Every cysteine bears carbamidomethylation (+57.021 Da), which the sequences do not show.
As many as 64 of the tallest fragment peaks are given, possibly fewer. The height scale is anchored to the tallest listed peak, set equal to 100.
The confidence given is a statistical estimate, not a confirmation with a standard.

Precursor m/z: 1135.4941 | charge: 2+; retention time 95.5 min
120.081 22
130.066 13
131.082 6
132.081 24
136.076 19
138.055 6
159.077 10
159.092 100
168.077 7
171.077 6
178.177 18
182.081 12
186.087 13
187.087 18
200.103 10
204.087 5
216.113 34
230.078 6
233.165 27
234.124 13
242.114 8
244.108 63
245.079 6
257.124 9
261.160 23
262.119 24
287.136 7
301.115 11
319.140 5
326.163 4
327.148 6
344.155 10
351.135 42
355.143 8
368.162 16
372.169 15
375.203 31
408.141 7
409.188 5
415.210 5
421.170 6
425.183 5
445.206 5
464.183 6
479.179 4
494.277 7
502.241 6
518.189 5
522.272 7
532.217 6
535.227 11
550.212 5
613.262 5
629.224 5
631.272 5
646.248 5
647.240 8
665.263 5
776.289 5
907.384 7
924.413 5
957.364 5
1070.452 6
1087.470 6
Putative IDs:
1. IFNFGTDEYANDATSAQGWY: 0.90
Formula: C103H136N24O35; Calculated mass: 2268.9600 Da; Intensity explained: 46%; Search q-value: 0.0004; Peptide ends: one end was not made by the enzyme; Stretches of unproven order: I1-F2, G5-E8, A10-Q17
Peaks accounted for: 182.081 (y1), 368.162 (y2), 425.183 (y3), 261.160 (b2), 375.203 (b3), 522.272 (b4), 924.413 (b8), 1087.470 (b9), 907.384 (b8-NH3), 1070.452 (b9-NH3), 233.165 (a2), 494.277 (a4), 257.124 (internal AQG), 287.136 (internal SAQ), 301.115 (internal AND), 319.140 (internal NFG), 344.155 (internal SAQG), 372.169 (internal QGW), 408.141 (internal DEY), 409.188 (internal FNF), 421.170 (internal FGTD), 479.179 (internal DEYA), 120.081 (Imm-F), 136.076 (Imm-Y), 159.092 (Imm-W)

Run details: The protease here was trypsin. Acquired on Orbitrap Fusion Lumos with HCD.